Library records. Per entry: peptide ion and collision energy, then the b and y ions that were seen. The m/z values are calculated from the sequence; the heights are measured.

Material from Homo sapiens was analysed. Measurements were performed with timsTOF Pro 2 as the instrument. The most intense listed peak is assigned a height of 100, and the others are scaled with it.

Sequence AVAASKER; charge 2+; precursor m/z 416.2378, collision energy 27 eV
242.150 / 17.5 [b3]
313.187 / 20.4 [b4]
400.219 / 33.1 [b5]
432.257 / 38.5 [y3]
519.289 / 36.0 [y4]
590.326 / 17.8 [y5]
657.357 / 23.6 [b7]
661.363 / 100.0 [y6]
760.431 / 28.3 [y7]

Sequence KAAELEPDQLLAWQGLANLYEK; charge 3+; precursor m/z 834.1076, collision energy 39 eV
642.346 / 34.7 [b6]
703.377 / 57.7 [y12++]
733.388 / 21.6 [b13++]
737.383 / 39.2 [y6]
825.928 / 35.1 [b15++]
882.470 / 100.0 [b16++]
907.488 / 42.8 [y8]
982.484 / 36.5 [b9]
1031.552 / 30.6 [b19++]
1035.547 / 27.9 [y9]
1095.568 / 31.5 [b10]
1208.652 / 22.1 [b11]
1279.689 / 37.8 [b12]
1292.663 / 14.9 [y11]
1405.747 / 19.8 [y12]

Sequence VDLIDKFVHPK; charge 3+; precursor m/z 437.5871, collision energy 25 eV
381.224 / 55.2 [y3]
492.287 / 40.9 [y8++]
548.829 / 100.0 [y9++]
606.343 / 90.6 [y10++]
627.361 / 54.7 [y5]
755.456 / 40.4 [y6]
870.483 / 44.8 [y7]
983.567 / 24.6 [y8]